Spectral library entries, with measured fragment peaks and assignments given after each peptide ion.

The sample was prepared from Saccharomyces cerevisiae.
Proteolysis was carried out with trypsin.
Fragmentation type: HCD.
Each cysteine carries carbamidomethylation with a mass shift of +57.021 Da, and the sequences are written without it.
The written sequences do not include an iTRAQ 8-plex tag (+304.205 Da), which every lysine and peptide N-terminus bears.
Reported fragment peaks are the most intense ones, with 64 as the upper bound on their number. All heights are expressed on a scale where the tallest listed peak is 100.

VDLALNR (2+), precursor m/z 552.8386
112.087	7	immonium R-NH3
126.128	36	?
127.125	39	?
127.131	43	?
128.128	42	?
128.134	55	?
129.131	47	?
129.138	56	?
130.065	4	?
130.135	49	?
130.141	63	?
131.138	51	?
132.141	62	?
132.148	63	?
133.145	67	?
157.072	3	?
157.133	4	?
158.092	11	y1-NH3
159.092	6	?
173.469	26	?
173.475	3	?
175.119	50	y1
185.128	10	?
228.134	6	?
229.118	8	?
230.113	4	?
230.170	7	?
233.180	3	?
238.082	4	?
254.125	4	?
255.108	11	?
272.135	29	y2-NH3
289.162	9	y2
300.155	20	internal DLA
305.214	11	cleaved tag
364.194	4	?
368.193	6	?
376.251	4	?
376.287	4	a1
385.219	11	y3-NH3
402.246	4	y3
404.283	9	b1
439.230	3	?
451.319	4	?
456.257	6	y4-NH3
473.283	9	y4
519.309	43	b2
569.339	9	y5-NH3
586.367	100	y5
586.403	4	?
604.399	4	a3
632.393	32	b3
684.367	5	y6-NH3
701.393	8	y6
703.430	23	b4
910.481	3	?
926.507	10	?
929.515	6	?
930.520	6	?
931.522	7	?
943.533	18	?
944.532	33	?
947.544	19	?
949.550	20	?
Confidence: very strong

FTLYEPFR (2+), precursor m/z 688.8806
126.128	33	?
127.125	40	?
127.131	46	?
128.128	42	?
129.131	52	?
130.141	54	?
132.141	52	?
132.148	51	?
133.145	56	?
136.076	19	immonium Y
142.492	7	?
142.603	6	?
151.599	6	?
158.092	14	y1-NH3
172.493	6	?
173.466	16	?
173.472	72	?
175.119	60	y1
175.507	6	?
187.144	9	?
190.097	9	?
215.139	10	?
217.134	29	?
245.128	17	?
245.271	7	?
248.415	6	?
259.522	7	?
262.155	19	?
267.161	6	?
280.659	8	?
305.161	29	y2-NH3
305.173	6	?
305.214	7	cleaved tag
344.197	10	?
352.163	7	?
378.200	8	internal TLY
402.214	54	y3-NH3
419.240	100	y3
424.289	12	a1
452.283	19	b1
535.803	7	?
548.282	7	y4
553.331	32	b2
566.263	7	?
666.414	25	b3
711.346	10	y5
766.430	7	?
801.482	8	a4
810.633	6	?
824.426	7	y6
829.479	13	b4
857.199	7	?
925.478	7	y7
958.524	10	b5
1009.491	7	?
1073.105	8	?
1078.143	8	?
1215.616	24	?
1216.616	24	?
1218.620	11	?
1219.625	22	?
1220.632	25	?
1221.633	26	?
1222.633	26	?
Confidence: very strong

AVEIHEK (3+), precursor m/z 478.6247
126.128	49	?
127.125	46	?
127.131	68	?
128.128	60	?
129.131	63	?
131.144	50	?
132.141	60	?
132.148	56	?
133.145	64	?
133.151	57	?
135.850	4	?
135.856	4	?
150.234	4	?
150.241	4	?
150.245	5	?
150.248	3	?
150.255	10	?
150.259	12	?
150.263	12	?
150.267	6	?
150.274	5	?
150.278	5	?
153.359	3	?
163.424	4	?
164.414	3	?
166.061	8	?
173.469	41	?
186.787	4	?
189.039	3	?
204.076	3	?
215.431	4	?
223.155	5	?
230.170	14	?
234.123	4	?
234.797	3	?
239.114	10	?
249.098	6	?
251.150	7	?
258.144	8	?
267.108	16	?
272.641	3	?
285.118	6	?
305.214	22	cleaved tag
348.256	12	a1
359.213	7	y3^2
376.017	4	?
376.251	68	b1
380.192	8	internal EIH
388.288	4	?
402.214	4	?
447.324	15	a2
451.319	27	y1
475.319	57	b2
562.350	6	y2-H2O
576.367	15	a3
580.362	33	y2
603.359	6	?
604.362	100	b3
605.671	3	?
689.449	5	a4
717.452	5	b4
1089.608	4	?
1322.689	5	?
1431.501	5	?
Confidence: very strong

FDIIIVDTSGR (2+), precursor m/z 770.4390
130.135	30	?
130.141	29	?
132.141	27	?
132.148	26	?
158.092	9	y1-NH3
173.469	47	?
173.475	7	?
175.119	25	y1
184.405	3	?
201.123	4	internal DI-CO
212.820	3	?
215.114	8	y2-NH3
227.175	7	internal II
229.118	3	internal DI
229.504	3	?
230.170	5	?
232.140	4	y2
248.380	3	?
302.145	6	y3-NH3
305.214	3	cleaved tag
319.172	7	y3
338.148	4	?
340.259	5	internal III
342.202	8	internal DII
347.702	3	?
359.168	4	?
360.168	4	?
376.193	10	?
402.210	6	y4-H2O
403.194	5	y4-NH3
412.193	5	?
420.220	100	y4
424.289	6	a1
452.283	4	b1
455.286	3	internal DIII
492.260	4	?
518.220	7	y5-NH3
520.255	4	?
525.276	3	?
535.247	8	y5
567.310	38	b2
609.361	3	?
634.316	8	y6
638.356	3	?
680.393	27	b3
747.401	7	y7
765.482	5	a4
793.477	21	b4
808.208	3	?
860.482	9	y8
906.560	9	b5
973.567	40	y9
1088.594	9	y10
1120.657	4	b7
1282.924	3	?
1340.721	3	?
1361.706	9	?
1365.721	8	?
1367.727	8	?
1378.732	13	?
1379.731	16	?
1381.742	7	?
1382.740	15	?
1384.750	19	?
Confidence: very strong